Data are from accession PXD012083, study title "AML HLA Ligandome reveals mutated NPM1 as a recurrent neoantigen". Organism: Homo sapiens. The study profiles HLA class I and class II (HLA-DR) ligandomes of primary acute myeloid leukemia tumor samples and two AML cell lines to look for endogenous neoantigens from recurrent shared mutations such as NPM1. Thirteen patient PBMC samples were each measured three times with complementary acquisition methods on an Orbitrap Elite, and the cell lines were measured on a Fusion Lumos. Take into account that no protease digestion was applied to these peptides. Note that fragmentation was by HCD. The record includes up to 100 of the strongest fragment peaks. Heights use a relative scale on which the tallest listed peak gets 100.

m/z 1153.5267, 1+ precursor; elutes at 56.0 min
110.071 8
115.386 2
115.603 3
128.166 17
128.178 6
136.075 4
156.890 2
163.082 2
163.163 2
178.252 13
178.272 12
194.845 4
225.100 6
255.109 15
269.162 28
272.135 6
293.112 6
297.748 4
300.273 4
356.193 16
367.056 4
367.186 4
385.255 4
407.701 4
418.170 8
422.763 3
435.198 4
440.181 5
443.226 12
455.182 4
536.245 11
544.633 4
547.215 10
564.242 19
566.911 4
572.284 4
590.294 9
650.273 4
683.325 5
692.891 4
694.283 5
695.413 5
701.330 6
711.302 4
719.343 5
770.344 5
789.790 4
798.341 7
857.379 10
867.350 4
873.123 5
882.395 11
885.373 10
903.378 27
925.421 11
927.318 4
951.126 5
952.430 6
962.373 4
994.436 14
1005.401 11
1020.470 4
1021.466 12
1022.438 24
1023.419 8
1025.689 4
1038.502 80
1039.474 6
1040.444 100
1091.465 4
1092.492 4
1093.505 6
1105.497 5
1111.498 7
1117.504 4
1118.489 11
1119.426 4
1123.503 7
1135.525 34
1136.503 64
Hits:
#1 DRYEFSSHI [99%]
Mods: none
Chemical formula: C51H72N14O17
Theoretical neutral mass: 1152.5200 Da
Mass error: -0.5 ppm
Share of listed intensity explained: 53%
Bond coverage: 8 of 8
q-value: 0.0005
Order taken from the database: none
Fragment assignments: 110.071 Imm-H | 136.075 Imm-Y | 225.100 int(SH) | 269.162 y2 | 272.135 b2 | 293.112 int(YE) | 356.193 y3 | 435.198 b3 | 440.181 int(YEF) | 443.226 y4 | 536.245 a4 | 547.215 b4-NH3 | 564.242 b4 | 572.284 y5-H2O | 590.294 y5 | 694.283 b5-NH3 | 701.330 y6-H2O | 719.343 y6 | 770.344 a6 | 798.341 b6 | 857.379 a7 | 882.395 y7 | 885.373 b7 | 994.436 a8 | 1005.401 b8-NH3 | 1021.466 y8-NH3 | 1022.438 b8 | 1038.502 y8 | 1135.525 prec-H2O | 1136.503 prec-NH3